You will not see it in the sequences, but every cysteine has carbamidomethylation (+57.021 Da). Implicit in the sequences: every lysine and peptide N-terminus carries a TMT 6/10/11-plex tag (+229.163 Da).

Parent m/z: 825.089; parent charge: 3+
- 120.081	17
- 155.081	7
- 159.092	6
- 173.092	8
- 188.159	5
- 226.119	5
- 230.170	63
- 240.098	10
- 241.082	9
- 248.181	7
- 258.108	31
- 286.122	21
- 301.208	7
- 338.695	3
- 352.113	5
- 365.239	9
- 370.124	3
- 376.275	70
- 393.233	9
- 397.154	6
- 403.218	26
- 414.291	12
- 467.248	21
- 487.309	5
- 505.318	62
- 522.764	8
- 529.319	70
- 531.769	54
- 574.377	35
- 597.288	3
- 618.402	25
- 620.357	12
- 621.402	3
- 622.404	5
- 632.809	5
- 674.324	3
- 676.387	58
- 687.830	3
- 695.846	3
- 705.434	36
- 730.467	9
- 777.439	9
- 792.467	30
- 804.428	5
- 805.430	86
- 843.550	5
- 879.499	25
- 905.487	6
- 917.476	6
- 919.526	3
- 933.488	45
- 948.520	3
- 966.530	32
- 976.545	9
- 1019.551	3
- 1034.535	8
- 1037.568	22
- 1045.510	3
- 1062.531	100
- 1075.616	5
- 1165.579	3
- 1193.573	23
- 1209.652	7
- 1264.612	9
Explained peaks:
376.275  y1 +K
505.318  y2 +E
618.402  y3 +L
705.434  y4 +S
792.467  y5 +S
879.499  y6 +S
966.530  y7 +S
1037.568  y8 +A
1209.652  y10 +TA
301.208  b1 +A
414.291  b2 +L
529.319  b3 +D
676.387  b4 +F
805.430  b5 +E
933.488  b6 +Q
1062.531  b7 +E
1193.573  b8 +M
1264.612  b9 +A
487.309  y2-H2O
948.520  y7-H2O
1019.551  y8-H2O
1045.510  b7-NH3
777.439  a5
905.487  a6
1034.535  a7
1165.579  a8
155.081  int AT-H2O
173.092  int AT
240.098  int EQ-H2O
258.108  int EQ
120.081  imm F
230.170  cleaved tag
Proposed sequence: ALDFEQEMATAASSSSLEK
Assignment confidence: 99%
Other contenders: none in contention
PTMs: only the fixed ones | Theoretical neutral mass: 2472.2460 Da | Share of listed intensity explained: 74% | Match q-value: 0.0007 | Measured neutral mass: 2472.245 Da | Specificity: one end was not made by the enzyme | Order taken from the database: T10-A11

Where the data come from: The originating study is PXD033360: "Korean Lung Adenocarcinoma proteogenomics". The sample is from Homo sapiens. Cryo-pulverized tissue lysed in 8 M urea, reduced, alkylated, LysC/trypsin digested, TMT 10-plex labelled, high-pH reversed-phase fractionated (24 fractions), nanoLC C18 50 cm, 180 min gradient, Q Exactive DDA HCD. Sample details: material: lung tissue; clinical group: never-smoker lung adenocarcinoma without EGFR or ALK alteration; extract: tryptic peptides, high-pH reversed-phase fraction, global proteome; fraction: 6. Proteins were digested with trypsin. The measurements used Q Exactive as the mass spectrometer and HCD for fragmentation.